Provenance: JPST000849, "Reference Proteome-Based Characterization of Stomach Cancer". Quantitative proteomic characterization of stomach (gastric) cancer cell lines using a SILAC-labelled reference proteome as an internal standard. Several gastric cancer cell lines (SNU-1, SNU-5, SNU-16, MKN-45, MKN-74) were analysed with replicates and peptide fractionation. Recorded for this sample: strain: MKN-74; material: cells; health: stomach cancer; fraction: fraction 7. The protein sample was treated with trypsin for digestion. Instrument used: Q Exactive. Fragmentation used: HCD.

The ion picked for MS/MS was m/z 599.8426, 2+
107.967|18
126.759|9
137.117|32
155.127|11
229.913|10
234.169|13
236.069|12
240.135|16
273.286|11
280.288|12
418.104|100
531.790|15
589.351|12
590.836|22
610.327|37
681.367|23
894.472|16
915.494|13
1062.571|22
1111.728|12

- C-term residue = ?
  K = lysine.

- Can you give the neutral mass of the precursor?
  Neutral mass = 2 × (m/z − 1.00728) = 1197.671 Da.

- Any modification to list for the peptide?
  Yes, it bears a heavy SILAC label on K1 and a heavy SILAC label on K13.

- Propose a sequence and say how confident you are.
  {"K(+8.01)PAAAAAPGTAEK(+8.01)": "99%"}

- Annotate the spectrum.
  [(137.117, "y1-H2O"), (155.127, "y1"), (234.169, "b2"), (240.135, "int. PAA"), (531.790, "y12++"), (589.351, "b7"), (590.836, "parent-H2O++"), (610.327, "y6"), (681.367, "y7"), (894.472, "y10"), (1062.571, "y12")]

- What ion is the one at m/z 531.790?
  The annotation at m/z 531.790 is y12++, which stands for the last 12 residues (PAAAAAPGTAEK), charge 2+.

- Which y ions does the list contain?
  y1, y6, y7, y10 and y12.